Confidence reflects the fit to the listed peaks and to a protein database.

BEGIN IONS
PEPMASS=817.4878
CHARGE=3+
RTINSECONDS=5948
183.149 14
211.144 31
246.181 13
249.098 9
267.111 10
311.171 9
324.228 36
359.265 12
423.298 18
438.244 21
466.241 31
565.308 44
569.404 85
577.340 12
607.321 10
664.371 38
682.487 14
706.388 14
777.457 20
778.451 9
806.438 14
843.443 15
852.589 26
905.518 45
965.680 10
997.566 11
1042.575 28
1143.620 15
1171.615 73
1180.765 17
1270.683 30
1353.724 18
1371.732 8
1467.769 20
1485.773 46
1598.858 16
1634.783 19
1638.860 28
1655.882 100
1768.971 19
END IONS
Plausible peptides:
1) VTQHVVIQHEVTNLGIIPLLVK [high]
Mass error: -0.2 ppm
Cleavages seen: 16 of 21
Precursor neutral mass: 2449.442 Da
Assigned peaks:
ion	m/z
y2	246.181
y3	359.265
y5	569.404
y6	682.487
y8	852.589
y9	965.680
y11	1180.765
b4	466.241
b5	565.308
b6	664.371
b7	777.457
b8	905.518
b9	1042.575
b10	1171.615
b11	1270.683
b12	1371.732
b13	1485.773
b14	1598.858
b15	1655.882
b16	1768.971
b3-H2O	311.171
b12-H2O	1353.724
b13-H2O	1467.769
b15-NH3	1638.860
a4	438.244
a10	1143.620
int IP-CO	183.149
int IP	211.144
int IIP	324.228
int PLLV	423.298

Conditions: Sample details: organism: Cuerna striata; material: spermatostyles (pooled from several males); extract: SDS-PAGE gel slice, in-gel tryptic digest; fraction: gel slice 2. Proteolysis was carried out with trypsin. The experiment used Orbitrap Fusion Lumos as its mass spectrometer.